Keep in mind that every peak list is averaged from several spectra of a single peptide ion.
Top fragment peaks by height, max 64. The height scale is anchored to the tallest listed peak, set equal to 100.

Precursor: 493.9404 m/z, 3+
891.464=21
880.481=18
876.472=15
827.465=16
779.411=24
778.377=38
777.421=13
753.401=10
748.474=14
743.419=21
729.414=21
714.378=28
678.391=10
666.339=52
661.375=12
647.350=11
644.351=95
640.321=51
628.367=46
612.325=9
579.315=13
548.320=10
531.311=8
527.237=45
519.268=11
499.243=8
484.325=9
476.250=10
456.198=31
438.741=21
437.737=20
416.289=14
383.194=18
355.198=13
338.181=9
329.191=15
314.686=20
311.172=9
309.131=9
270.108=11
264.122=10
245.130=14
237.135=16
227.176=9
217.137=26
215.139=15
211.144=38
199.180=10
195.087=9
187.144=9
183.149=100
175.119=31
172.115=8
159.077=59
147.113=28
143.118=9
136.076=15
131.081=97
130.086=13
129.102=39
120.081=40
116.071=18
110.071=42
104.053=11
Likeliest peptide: SAAGLSIHVPFAPGR
Posterior probability: 90%
Chemical formula: C67H106N20O18; Theoretical neutral mass: 1478.7994 Da; Intensity explained: 29%; Bond coverage: 6 of 14; Source protein: Catalase-peroxidase (katG, P13029); Location: 542-556; Species: Escherichia coli; Residues whose order the peaks leave open: S1-A2, A3-I7, P10-A12, P13-G14
Peak identities:
891.464=21 "?"
880.481=18 "y8"
876.472=15 "?"
827.465=16 "?"
779.411=24 "?"
778.377=38 "?"
777.421=13 "?"
753.401=10 "?"
748.474=14 "?"
743.419=21 "y7"
729.414=21 "?"
714.378=28 "?"
678.391=10 "?"
666.339=52 "?"
661.375=12 "y13^2+"
647.350=11 "?"
644.351=95 "y6"
640.321=51 "?"
628.367=46 "?"
612.325=9 "?"
579.315=13 "?"
548.320=10 "?"
531.311=8 "?"
527.237=45 "?"
519.268=11 "?"
499.243=8 "?"
484.325=9 "?"
476.250=10 "?"
456.198=31 "?"
438.741=21 "?"
437.737=20 "?"
416.289=14 "?"
383.194=18 "?"
355.198=13 "?"
338.181=9 "SIH internal"
329.191=15 "y3"
314.686=20 "?"
311.172=9 "?"
309.131=9 "?"
270.108=11 "?"
264.122=10 "?"
245.130=14 "?"
237.135=16 "?"
227.176=9 "?"
217.137=26 "?"
215.139=15 "?"
211.144=38 "?"
199.180=10 "?"
195.087=9 "?"
187.144=9 "?"
183.149=100 "?"
175.119=31 "y1"
172.115=8 "?"
159.077=59 "b2"
147.113=28 "?"
143.118=9 "?"
136.076=15 "?"
131.081=97 "a2"
130.086=13 "?"
129.102=39 "?"
120.081=40 "imm. F"
116.071=18 "?"
110.071=42 "imm. H"
104.053=11 "?"

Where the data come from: The biological material was derived from Escherichia coli. Precursors were fragmented using HCD.